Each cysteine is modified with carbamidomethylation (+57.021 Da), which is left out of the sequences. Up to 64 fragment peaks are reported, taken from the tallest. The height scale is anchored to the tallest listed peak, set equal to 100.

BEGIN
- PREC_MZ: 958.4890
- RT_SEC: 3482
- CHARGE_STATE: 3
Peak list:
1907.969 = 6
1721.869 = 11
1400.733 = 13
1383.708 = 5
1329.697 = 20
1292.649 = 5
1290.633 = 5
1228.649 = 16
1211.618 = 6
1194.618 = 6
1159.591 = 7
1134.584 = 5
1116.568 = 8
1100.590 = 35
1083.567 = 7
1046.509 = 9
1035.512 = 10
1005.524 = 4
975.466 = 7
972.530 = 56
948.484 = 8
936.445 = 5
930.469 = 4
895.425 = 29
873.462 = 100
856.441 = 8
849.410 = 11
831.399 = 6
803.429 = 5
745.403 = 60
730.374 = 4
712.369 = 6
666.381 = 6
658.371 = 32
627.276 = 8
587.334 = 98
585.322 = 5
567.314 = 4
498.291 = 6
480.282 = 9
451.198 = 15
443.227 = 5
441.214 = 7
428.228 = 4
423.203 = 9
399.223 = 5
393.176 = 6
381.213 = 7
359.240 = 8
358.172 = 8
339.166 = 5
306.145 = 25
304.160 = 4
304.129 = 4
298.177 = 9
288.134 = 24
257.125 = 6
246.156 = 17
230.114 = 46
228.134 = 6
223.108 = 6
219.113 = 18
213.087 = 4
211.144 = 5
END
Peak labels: 246.156 is y2+ +AR, 359.240 is y3+ +L, 587.334 is y5+ +PM, 658.371 is y6+ +A, 745.403 is y7+ +S, 873.462 is y8+ +Q, 972.530 is y9+ +V, 1100.590 is y10+ +Q, 1228.649 is y11+ +Q, 1329.697 is y12+ +T, 1400.733 is y13+ +A, 1721.869 is y16+ +GTY, 1907.969 is y18+ +SV, 219.113 is b2+ +AF, 306.145 is b3+ +S, 856.441 is y8-NH3+, 428.228 is y8-H2O++, 1083.567 is y10-NH3+, 1211.618 is y11-NH3+, 1383.708 is y13-NH3+, 1194.618 is y23-NH3++, 288.134 is b3-H2O+, 451.198 is b4-H2O+, 849.410 is b8-H2O+, 948.484 is b9-H2O+, 1035.512 is b10-H2O+, 1134.584 is b11-H2O+, 1292.649 is b13-H2O+, 211.144 is internal PL, 228.134 is internal QV, 230.114 is internal TQ, 257.125 is internal QQ, 298.177 is internal PLS, 358.172 is internal TQQ, 393.176 is internal GTYA, 399.223 is internal PLST, 443.227 is internal QVQS, 498.291 is internal PLSTV, 585.322 is internal PLSTVS
Best match: AFSYPLSTVSVGTYATQQVQSAPMLAR - very strong, 99%
PTMs: none
Molecular formula: C128H201N33O40S
Mass error: +0.8 ppm
Cleavages seen: 15 of 26
Protein: Slr1431 protein (slr1431, P74540)
Species: Synechocystis sp.
Residues whose order the peaks leave open: A1-F2, Y4-V9, S10-V11, G12-Y14, P23-M24, A26-R27

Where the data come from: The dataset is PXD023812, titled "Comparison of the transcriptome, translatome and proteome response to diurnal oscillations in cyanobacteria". The material is from Synechocystis sp. PCC 6803 substr. GT-I. The sample: strain: PCC 6803 substrain GT-I; material: cells; medium: BG-11; setting: turbidostat photobioreactor, artificial day-night light regime, 7% CO2. Protein cleavage by trypsin. Instrument = Q Exactive HF; fragmentation = HCD.